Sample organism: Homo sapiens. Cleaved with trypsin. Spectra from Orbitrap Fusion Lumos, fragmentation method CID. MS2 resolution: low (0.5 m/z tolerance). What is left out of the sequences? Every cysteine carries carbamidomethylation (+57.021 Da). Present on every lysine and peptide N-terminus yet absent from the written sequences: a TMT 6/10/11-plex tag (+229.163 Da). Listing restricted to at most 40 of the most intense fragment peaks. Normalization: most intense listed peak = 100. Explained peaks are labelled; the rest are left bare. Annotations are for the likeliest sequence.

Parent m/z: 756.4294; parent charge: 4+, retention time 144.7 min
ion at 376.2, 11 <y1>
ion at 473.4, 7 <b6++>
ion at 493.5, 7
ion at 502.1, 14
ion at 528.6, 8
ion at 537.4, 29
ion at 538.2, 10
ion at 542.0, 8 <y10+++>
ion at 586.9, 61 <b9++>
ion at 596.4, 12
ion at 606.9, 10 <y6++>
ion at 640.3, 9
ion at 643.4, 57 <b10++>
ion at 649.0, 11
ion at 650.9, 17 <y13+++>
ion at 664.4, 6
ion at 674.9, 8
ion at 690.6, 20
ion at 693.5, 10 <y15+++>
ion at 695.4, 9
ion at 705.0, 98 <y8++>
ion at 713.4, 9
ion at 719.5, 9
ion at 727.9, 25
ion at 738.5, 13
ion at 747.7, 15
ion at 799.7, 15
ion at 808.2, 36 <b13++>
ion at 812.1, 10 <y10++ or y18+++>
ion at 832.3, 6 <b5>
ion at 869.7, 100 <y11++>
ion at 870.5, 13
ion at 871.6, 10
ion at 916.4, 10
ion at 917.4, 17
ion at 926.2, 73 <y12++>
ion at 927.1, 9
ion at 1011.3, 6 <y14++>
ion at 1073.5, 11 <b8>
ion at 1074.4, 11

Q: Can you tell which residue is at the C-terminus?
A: Lysine, written K.

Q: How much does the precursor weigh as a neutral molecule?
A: It is 3021.688 Da, since (m/z − 1.00728) × 4 gives that value.

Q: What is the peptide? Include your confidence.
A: LSCQNLGAVLDDVPVQGFFKK - firm

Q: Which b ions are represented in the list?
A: b5, b6, b8, b9, b10 and b13.

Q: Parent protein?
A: Protein RRP5 homolog (PDCD11, Q14690), residues 359 to 379.